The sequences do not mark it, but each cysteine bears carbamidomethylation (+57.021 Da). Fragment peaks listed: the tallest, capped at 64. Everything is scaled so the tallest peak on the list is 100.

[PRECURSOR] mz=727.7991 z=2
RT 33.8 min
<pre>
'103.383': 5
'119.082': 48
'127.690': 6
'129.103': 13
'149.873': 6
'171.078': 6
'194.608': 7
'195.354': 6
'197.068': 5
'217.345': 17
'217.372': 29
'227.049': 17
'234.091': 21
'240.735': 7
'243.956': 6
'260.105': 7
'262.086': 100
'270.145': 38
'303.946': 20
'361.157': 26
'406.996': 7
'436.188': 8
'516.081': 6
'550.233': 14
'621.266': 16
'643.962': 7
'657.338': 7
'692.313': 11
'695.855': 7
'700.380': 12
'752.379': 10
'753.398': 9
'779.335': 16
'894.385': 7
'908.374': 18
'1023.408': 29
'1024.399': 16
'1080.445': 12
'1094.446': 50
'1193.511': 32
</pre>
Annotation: nothing assigned
Peptide: none found

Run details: Sample from Mus musculus. The protease used was trypsin. For these measurements the instrument was Q Exactive HF-X and fragmentation was done by HCD.